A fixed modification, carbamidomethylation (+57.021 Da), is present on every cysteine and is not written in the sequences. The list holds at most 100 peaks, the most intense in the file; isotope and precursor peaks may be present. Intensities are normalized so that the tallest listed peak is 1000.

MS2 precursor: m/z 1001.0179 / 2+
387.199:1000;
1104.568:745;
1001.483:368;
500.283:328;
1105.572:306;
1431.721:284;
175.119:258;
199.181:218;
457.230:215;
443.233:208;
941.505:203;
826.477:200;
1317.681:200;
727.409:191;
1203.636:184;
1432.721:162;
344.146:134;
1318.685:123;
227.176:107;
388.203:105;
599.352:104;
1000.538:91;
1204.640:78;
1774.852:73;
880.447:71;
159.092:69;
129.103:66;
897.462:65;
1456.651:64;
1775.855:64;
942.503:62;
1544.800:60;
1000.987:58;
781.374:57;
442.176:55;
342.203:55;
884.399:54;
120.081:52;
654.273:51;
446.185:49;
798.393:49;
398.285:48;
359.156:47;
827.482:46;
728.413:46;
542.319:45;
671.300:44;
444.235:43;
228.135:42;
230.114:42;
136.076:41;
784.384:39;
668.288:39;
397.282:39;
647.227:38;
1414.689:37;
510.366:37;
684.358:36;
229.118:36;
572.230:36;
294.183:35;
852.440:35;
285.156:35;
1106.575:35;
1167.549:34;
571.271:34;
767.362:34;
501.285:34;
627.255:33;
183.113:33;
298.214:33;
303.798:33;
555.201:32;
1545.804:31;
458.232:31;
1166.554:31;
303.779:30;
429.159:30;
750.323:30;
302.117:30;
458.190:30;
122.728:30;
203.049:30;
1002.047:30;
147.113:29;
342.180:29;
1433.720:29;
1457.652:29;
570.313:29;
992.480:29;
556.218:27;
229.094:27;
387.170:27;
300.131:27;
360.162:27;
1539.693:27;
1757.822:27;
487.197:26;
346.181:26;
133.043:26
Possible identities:
1. LIDDLNNVYDVQVIPDR, confident, 99%
PTMs: none; Formula: C88H141N23O30; Mass error: -0.1 ppm; Share of listed intensity explained: 71%; Protein match: Nesprin-1-like (LOC116308019, A0A6P8J3K3); Location: 842-858; Precursor neutral mass: 2000.021 Da; Residues the ladder does not order: P15-D16
Fragment assignments:
- 387.20: y(3)
- 1104.57: y(9)
- 500.28: y(4)
- 1105.57: y(9) isotope
- 1431.72: y(12)
- 175.12: y(1)
- 199.18: a(2)
- 457.23: b(4)
- 941.51: y(8)
- 826.48: y(7)
- 1317.68: y(11)
- 727.41: y(6)
- 1203.64: y(10)
- 1432.72: y(12) isotope
- 344.15: internal IDD
- 1318.69: y(11) isotope
- 227.18: b(2)
- 388.20: y(3) isotope
- 599.35: y(5)
- 1204.64: y(10) isotope
- 1774.85: y(15)
- 880.45: b(8)-NH3
- 897.46: b(8)
- 1775.86: y(15) isotope
- 942.50: y(8) isotope
- 1544.80: y(13)
- 781.37: b(7)-NH3
- 342.20: b(3)
- 798.39: b(7)
- 827.48: y(7) isotope
- 728.41: y(6) isotope
- 542.32: a(5)
- 228.14: internal LN
- 136.08: imm. Y
- 1414.69: y(12)-NH3
- 684.36: b(6)
- 229.12: internal ID
- 1106.58: y(9) 2nd isotope
- 501.29: y(4) isotope
- 1545.80: y(13) isotope
- 458.23: b(4) isotope
- 458.19: internal DDLN
- 342.18: internal LNN
- 1433.72: y(12) 2nd isotope
- 570.31: b(5)
- 229.09: internal NN
- 1757.82: y(15)-NH3

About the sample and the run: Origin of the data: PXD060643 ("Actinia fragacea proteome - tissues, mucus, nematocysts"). Sampled organism(s): Actinia fragacea. Conditions of this sample: extract: SDT buffer protein extract, trypsin digest. Cleavage enzyme: trypsin. Note that the data were acquired on Q Exactive HF with HCD fragmentation.